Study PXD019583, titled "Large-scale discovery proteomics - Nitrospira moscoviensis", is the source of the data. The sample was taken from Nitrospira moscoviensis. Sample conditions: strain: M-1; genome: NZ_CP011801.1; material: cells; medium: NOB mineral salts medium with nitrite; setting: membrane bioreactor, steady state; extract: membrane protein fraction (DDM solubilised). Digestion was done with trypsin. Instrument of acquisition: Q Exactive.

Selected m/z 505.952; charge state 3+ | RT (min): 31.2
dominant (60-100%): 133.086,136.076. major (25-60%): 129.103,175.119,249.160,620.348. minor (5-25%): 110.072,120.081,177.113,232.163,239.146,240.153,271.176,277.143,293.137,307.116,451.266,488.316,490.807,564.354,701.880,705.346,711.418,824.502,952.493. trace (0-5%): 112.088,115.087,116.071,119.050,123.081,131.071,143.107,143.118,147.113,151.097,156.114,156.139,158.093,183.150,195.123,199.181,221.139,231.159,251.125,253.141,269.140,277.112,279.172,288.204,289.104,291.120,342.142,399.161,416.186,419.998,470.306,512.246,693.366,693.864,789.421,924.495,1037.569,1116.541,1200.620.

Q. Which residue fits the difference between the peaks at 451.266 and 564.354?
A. The gap comes to 113.088. The residue that fits is leucine or isoleucine (L/I), residue mass 113.084.

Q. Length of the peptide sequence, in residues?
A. Number of residues: 12.

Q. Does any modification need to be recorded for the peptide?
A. No, none.

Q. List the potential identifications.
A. LYGSDRLFLYLR
Estimated probability: 0.99
Other candidates: none

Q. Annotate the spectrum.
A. y1 175.119, y2 288.204, y3 451.266, y4 564.354, y5 711.418, y6 824.502, y7++ 490.807, y10++ 620.348, y11++ 701.880, b8 952.493, y1-NH3 158.093, y2-NH3 271.176, y11-NH3++ 693.366, a2 249.160, a8 924.495, immonium R-NH3 112.088, immonium F 120.081, immonium Y 136.076, y11-NH3++ isotope 693.864

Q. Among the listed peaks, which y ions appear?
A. y1, y2, y3, y4, y5, y6, y7, y10 and y11.